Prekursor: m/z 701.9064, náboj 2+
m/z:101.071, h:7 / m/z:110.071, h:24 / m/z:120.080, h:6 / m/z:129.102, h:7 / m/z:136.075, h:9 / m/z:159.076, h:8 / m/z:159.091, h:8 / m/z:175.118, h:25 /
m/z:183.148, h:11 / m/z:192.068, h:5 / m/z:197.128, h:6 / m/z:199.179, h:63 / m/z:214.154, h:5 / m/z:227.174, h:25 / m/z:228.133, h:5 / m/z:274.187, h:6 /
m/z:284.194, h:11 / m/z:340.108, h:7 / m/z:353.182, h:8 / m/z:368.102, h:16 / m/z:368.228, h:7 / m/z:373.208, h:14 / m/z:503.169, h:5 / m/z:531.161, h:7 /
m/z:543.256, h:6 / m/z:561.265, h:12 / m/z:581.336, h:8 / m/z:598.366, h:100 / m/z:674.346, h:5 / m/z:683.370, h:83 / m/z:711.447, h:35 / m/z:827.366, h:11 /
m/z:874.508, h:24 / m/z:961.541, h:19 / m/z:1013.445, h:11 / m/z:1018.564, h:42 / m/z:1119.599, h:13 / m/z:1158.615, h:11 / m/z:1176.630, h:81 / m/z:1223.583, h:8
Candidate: ILGTGSYLPVQVR, 0.99
Molecular formula: C64H107N17O18
Error: +0.2 ppm
Share of listed intensity explained: 64%
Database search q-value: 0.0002
Peak annotations:
101.071 → imm. Q
136.075 → imm. Y
159.076 → GT internal
175.118 → y1
197.128 → PV internal
199.179 → a2
227.174 → b2
228.133 → VQ internal
274.187 → y2
284.194 → b3
581.336 → y5-NH3
598.366 → y5
674.346 → b7-H2O
711.447 → y6
874.508 → y7
961.541 → y8
1018.564 → y9
1158.615 → y11-H2O
1176.630 → y11

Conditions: Cleaved with trypsin. Measurements were performed with Q Exactive HF as the instrument.